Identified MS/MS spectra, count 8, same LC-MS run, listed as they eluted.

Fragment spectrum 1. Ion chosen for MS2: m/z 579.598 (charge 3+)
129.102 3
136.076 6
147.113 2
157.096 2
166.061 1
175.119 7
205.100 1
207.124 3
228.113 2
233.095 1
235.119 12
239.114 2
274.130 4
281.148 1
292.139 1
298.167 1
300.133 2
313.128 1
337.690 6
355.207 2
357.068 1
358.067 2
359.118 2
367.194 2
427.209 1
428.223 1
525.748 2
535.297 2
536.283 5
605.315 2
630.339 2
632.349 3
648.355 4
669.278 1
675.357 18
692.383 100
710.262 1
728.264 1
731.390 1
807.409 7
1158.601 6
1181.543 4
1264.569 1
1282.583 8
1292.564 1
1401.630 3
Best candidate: YGPHTMAGDDPTRYR
Estimated confidence: 99%
Backbone bonds with an ion: 7 of 14 | Residues whose order the peaks leave open: Y1-H4, A7-D9, T12-Y14
Ions assigned:
136.08  imm Y
175.12  y1
205.10  TM-CO internal
207.12  PH-CO internal
233.10  TM internal
235.12  PH internal
239.11  HT internal
292.14  GPH internal
298.17  y4++
300.13  b3-H2O
337.69  y5-H2O++
355.21  PTR internal
359.12  AGDD internal
525.75  y9++
669.28  b6-H2O
675.36  y5-NH3
692.38  y5
807.41  y6
1181.54  y10
1264.57  y11-H2O
1282.58  y11
1401.63  y12-H2O

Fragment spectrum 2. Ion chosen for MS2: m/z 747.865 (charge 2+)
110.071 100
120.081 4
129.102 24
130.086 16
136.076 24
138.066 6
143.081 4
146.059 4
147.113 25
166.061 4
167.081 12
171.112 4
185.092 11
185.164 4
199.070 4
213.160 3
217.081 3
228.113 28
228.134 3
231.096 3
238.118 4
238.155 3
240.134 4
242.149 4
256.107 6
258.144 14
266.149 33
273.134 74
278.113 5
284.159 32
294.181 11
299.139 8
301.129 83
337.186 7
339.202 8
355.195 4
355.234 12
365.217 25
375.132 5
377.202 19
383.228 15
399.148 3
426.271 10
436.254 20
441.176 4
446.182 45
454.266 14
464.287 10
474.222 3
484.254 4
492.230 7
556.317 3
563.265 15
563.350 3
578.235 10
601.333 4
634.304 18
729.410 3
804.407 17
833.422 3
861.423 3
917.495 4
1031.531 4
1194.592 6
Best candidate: HYYNIGIAADTEK
Estimated confidence: 99%
Backbone bonds with an ion: 9 of 12 | Residues whose order the peaks leave open: H1-Y2, G6-I7, T11-E12
Ions assigned:
110.07  imm H
129.10  y1-H2O
130.09  y1-NH3
136.08  imm Y
143.08  AA internal
147.11  y1
171.11  IG internal
199.07  DT-H2O internal
217.08  DT internal
228.13  NI internal
231.10  TE internal
242.15  GIA internal
258.14  y2-H2O
273.13  a2
278.11  YN internal
301.13  b2
355.23  IGIA internal
377.20  y3
441.18  YYN internal
446.18  b3-H2O
474.22  y4-H2O
492.23  y4
563.27  y5
578.24  b4
634.30  y6
804.41  y8
861.42  b7
917.50  y9
1031.53  y10
1194.59  y11

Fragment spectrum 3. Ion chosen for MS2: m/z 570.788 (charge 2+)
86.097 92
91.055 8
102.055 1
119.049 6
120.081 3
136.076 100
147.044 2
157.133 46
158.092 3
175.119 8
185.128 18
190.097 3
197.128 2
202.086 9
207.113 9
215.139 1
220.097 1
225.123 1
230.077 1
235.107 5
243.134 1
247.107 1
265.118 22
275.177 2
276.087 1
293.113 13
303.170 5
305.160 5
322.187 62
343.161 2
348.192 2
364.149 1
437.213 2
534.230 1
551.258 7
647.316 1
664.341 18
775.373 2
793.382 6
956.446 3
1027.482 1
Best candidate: LAYEINDFR
Estimated confidence: 99%
Backbone bonds with an ion: 8 of 8 | Residues whose order the peaks leave open: none
Ions assigned:
86.10  imm L/I
102.06  imm E
120.08  imm F
136.08  imm Y
157.13  a2
158.09  y1-NH3
175.12  y1
185.13  b2
207.11  AY-CO internal
215.14  EI-CO internal
225.12  EI-H2O internal
230.08  ND internal
235.11  AY internal
243.13  EI internal
265.12  YE-CO internal
293.11  YE internal
305.16  y2-NH3
322.19  y2
343.16  IND internal
348.19  b3
364.15  AYE internal
437.21  y3
534.23  y4-NH3
551.26  y4
647.32  y5-NH3
664.34  y5
775.37  y6-H2O
793.38  y6
956.45  y7
1027.48  y8

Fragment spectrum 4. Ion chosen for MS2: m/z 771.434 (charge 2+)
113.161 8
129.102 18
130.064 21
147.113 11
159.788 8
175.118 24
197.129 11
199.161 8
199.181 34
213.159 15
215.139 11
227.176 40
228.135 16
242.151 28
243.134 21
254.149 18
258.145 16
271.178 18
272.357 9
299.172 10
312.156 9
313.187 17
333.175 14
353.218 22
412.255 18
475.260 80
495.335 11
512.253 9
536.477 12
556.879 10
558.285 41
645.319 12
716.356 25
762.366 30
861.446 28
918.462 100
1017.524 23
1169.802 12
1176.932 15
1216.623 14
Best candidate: LLVGAAVGVTADSNVR
Estimated confidence: 99%
Backbone bonds with an ion: 8 of 15 | Residues whose order the peaks leave open: G4-A6, T10-D12, S13-V15
Ions assigned:
175.12  y1
199.18  a2
213.16  LV internal
227.18  b2
228.14  VGA internal
242.15  AAV internal
258.15  GVT internal
299.17  VGAA internal
475.26  y4
762.37  y7
861.45  y8
918.46  y9
1017.52  y10
1216.62  y13
Looks chimeric with: LESAVIVLASPQGEK, 2+, precursor 770.93. Ions: y1 147.11, b2 243.13, y3 333.18, y5 558.29, y6 645.32, y7 716.36

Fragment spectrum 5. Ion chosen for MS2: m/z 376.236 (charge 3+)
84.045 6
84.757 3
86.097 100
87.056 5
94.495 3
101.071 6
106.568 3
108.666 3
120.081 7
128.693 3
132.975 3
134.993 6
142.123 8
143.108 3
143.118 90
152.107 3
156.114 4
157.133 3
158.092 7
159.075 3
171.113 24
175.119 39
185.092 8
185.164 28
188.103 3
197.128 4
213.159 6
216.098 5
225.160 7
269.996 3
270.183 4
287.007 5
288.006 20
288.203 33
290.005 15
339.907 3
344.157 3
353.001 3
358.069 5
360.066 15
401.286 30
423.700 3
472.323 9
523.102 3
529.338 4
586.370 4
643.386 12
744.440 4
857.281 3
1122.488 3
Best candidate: GIVLTGGGALLR
Estimated confidence: 99%
Backbone bonds with an ion: 10 of 11 | Residues whose order the peaks leave open: G1-I2
Ions assigned:
86.10  imm L/I
143.12  a2
158.09  y1-NH3
159.08  TG internal
171.11  b2
175.12  y1
185.16  IV-CO internal
213.16  IV internal
216.10  TGG internal
270.18  b3
288.20  y2
401.29  y3
472.32  y4
529.34  y5
586.37  y6
643.39  y7
744.44  y8

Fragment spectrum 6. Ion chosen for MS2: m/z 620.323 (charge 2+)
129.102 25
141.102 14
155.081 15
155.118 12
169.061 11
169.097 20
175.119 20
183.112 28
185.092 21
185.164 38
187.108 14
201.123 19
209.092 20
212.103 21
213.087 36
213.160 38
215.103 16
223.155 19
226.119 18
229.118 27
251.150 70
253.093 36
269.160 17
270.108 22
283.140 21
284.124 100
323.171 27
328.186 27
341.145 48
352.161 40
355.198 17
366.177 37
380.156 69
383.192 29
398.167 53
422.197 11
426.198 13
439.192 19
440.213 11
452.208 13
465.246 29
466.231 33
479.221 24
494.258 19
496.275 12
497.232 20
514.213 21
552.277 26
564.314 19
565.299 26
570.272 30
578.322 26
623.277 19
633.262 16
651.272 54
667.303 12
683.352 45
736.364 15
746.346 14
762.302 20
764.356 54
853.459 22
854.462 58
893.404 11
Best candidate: EGTVGLITYMR
Estimated confidence: 90%
Backbone bonds with an ion: 4 of 10 | Residues whose order the peaks leave open: E1-V4, G5-L6, T8-M10
Ions assigned:
169.06  b2-H2O
175.12  y1
270.11  b3-H2O
426.20  b5-H2O
570.27  y4
683.35  y5
853.46  y7

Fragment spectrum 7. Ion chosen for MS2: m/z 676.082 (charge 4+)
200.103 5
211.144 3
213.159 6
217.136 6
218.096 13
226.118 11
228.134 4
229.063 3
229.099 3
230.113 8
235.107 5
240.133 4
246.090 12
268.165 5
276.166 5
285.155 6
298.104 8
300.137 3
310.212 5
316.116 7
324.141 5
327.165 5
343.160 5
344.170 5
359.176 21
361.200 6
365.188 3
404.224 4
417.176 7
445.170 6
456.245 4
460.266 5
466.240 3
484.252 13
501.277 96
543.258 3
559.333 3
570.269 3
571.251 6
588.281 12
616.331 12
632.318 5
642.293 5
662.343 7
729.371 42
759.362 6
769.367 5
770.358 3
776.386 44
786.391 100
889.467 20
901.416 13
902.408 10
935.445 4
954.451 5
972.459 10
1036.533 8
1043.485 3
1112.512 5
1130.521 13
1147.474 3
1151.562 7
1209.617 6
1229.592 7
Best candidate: NMITGAAQMDGGILVVSAADGPMPQTR
Estimated confidence: 99%
Backbone bonds with an ion: 15 of 26 | Residues whose order the peaks leave open: N1-M2, T4-A6, A7-G12, I13-V15, T26-R27
Ions assigned:
200.10  AQ internal
213.16  LV internal
218.10  a2
226.12  PQ internal
228.13  GGI internal
229.06  b2-NH3
229.10  PM internal
230.11  QT internal
246.09  b2
276.17  y2
327.17  PQT internal
343.16  DGGI internal
359.18  b3
365.19  y6++
404.22  y3
484.25  y4-NH3
501.28  y4
570.27  b6-H2O
571.25  b6-NH3
588.28  b6
632.32  y5
642.29  b7-NH3
729.37  y6
769.37  b8-H2O
786.39  y7
901.42  y8
954.45  y9-H2O
972.46  y9
1043.49  y10
1112.51  y11-H2O
1130.52  y11
1147.47  b12
1229.59  y12
Looks chimeric with: EADFINCVVWR, 2+, precursor 676.33. Ions: y2 361.20, y3 460.27, y4 559.33, y5 662.34, y6 776.39, y7 889.47, y8 1036.53, y9 1151.56

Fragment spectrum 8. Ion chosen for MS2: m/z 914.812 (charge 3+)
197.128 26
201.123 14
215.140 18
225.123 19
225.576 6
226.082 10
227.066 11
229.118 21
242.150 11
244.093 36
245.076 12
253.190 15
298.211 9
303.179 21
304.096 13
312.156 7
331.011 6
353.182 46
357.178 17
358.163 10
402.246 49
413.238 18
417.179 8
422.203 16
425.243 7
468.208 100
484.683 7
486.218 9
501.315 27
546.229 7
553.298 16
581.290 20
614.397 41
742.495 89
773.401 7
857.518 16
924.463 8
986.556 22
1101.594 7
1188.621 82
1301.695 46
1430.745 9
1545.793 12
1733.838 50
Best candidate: ELQDIIAILGMDELSDEDKLVVQR
Estimated confidence: 99%
Backbone bonds with an ion: 14 of 23 | Residues whose order the peaks leave open: E1-D4, I5-L9, G10-M11, Q23-R24
Ions assigned:
201.12  LS internal
215.14  a2
225.12  b2-H2O
227.07  DE-H2O internal
229.12  DI internal
242.15  LQ internal
244.09  QD internal
245.08  DE internal
298.21  IIA internal
303.18  y2
304.10  GMD internal
353.18  b3-H2O
357.18  LQD internal
358.16  DEL internal
402.25  y3
413.24  DIIA internal
417.18  LGMD internal
468.21  b4-H2O
486.22  b4
501.32  y4
581.29  b5-H2O
614.40  y5
742.50  y6
773.40  y13++
857.52  y7
986.56  y8
1101.59  y9
1188.62  y10
1301.70  y11
1430.75  y12
1545.79  y13
1733.84  y15

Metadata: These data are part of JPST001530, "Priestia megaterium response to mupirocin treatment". Sampled organism(s): Priestia megaterium NBRC 15308 = ATCC 14581. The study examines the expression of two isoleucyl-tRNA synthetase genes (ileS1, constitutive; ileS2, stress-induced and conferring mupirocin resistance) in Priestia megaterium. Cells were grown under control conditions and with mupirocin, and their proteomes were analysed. For digestion, trypsin was used. The instrument used was Q Exactive.